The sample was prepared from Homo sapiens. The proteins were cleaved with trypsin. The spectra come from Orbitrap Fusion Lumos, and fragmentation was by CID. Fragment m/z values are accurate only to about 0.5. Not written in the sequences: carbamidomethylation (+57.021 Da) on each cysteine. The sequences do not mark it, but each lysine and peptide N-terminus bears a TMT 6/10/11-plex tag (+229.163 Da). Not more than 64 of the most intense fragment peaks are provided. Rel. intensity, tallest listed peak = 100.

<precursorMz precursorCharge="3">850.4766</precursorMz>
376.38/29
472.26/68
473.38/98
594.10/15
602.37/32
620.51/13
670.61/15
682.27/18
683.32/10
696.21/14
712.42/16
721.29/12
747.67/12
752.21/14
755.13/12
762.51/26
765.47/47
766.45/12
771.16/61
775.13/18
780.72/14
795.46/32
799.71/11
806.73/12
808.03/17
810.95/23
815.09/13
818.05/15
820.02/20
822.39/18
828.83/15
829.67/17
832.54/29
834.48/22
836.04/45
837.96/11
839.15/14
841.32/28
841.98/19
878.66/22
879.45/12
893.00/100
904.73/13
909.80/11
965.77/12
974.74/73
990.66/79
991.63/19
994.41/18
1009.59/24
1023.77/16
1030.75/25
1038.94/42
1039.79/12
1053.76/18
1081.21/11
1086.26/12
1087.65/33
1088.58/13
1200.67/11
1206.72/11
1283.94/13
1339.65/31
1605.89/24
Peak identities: y1 = 376.38, y2 = 473.38, y3 = 602.37, y4 = 765.47, y5 = 878.66, y6 = 1009.59, y12(2+) = 780.72, b2 = 472.26, b7 = 990.66, b12(2+) = 721.29, b13(2+) = 771.16, b15(2+) = 893.00, b16(2+) = 974.74, b12-H2O(2+) = 712.42, b16-H2O(2+) = 965.77, b8 or b18(2+) = 1087.65, y4 13C = 766.45
Peptide call: QNPPPNLPPGSLVMLYEPK - confident, 99%
Modifications: only the fixed ones; Intensity explained: 47%; Protein match: Schlafen family member 5 (SLFN5, Q08AF3); Protein positions: 731-749; Organism: Homo sapiens